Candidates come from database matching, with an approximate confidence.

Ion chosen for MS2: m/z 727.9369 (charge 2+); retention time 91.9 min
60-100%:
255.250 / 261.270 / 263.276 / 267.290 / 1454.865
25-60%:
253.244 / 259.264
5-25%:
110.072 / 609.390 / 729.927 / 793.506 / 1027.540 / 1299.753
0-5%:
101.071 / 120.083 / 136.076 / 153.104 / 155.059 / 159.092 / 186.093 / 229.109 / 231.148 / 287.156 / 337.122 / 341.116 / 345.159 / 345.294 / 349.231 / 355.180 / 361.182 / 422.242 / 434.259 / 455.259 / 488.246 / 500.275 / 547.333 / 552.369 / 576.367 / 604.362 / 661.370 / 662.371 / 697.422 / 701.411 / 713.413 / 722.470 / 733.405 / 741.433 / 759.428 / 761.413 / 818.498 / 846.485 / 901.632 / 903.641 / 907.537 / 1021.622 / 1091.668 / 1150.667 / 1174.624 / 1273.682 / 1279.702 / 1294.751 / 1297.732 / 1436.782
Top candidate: [TMTpro]-ELDAIGTK[TMTpro] (tentative) / [TMTpro]-EIDAIGTK[TMTpro] (tentative)
These differ only by I and L, which have the same mass.
Annotation (top candidate):
- parent+, 1454.865
- y(5)+, 793.506
- y(3)+, 609.390
- b(4)+, 733.405
- b(3)+, 662.371
- b(5)+, 846.485
- y(7)+, 1021.622
- b(1)+, 434.259
- y(4)+, 722.470
- b(2)+, 547.333
- y(2)+, 552.369
- a(5)+, 818.498

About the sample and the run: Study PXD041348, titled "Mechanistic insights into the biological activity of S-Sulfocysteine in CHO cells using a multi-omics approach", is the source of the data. In terms of species, the sample is from Cricetulus griseus. Sample conditions: run type: fraction series; strain: CHO-K1 GS; material: cells; extract: tryptic peptides, high pH reversed-phase fraction; fraction: fraction 2. The sample was digested using trypsin. The instrument used was timsTOF Pro.